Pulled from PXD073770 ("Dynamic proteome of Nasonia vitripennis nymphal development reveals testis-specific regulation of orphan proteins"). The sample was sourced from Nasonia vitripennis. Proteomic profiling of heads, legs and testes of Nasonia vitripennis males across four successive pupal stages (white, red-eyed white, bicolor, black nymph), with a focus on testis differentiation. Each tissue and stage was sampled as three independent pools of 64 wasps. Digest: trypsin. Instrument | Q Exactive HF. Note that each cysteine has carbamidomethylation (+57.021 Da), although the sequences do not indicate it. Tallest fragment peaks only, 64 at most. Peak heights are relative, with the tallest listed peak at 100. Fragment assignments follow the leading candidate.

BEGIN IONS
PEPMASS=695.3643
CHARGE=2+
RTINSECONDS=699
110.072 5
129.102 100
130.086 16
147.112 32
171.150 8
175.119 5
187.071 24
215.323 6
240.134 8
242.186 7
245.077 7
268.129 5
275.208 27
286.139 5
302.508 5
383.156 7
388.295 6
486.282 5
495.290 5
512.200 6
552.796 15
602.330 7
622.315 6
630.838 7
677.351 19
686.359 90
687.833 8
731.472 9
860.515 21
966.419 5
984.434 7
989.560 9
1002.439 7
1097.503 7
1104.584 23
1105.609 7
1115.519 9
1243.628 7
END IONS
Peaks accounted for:
y1-H2O: 129.102
y1-NH3: 130.086
y1: 147.112
b2: 187.071
int. IK: 242.186
int. DE: 245.077
b3-H2O: 268.129
y2: 275.208
b3: 286.139
b4-H2O: 383.156
y3: 388.295
y8-H2O^2+: 486.282
y8^2+: 495.290
b5-H2O: 512.200
y9^2+: 552.796
y10^2+: 602.330
b11^2+: 622.315
y11^2+: 630.838
p-H2O^2+: 686.359
y6: 731.472
y7: 860.515
b9-H2O: 984.434
y8: 989.560
b9: 1002.439
b10-H2O: 1097.503
y9: 1104.584
b10: 1115.519
b11: 1243.628
ID: EGVDEESKQIKK
P(correct): 99%
Could also be: -
Mods: none
Formula: C58H100N16O23
Precursor mass error: -0.5 ppm
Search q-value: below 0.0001
From protein: Eukaryotic translation initiation factor 3 subunit C (A0A7M7QF20)
Residues: 243-254
Taxon: Nasonia vitripennis
Precursor neutral mass: 1388.714 Da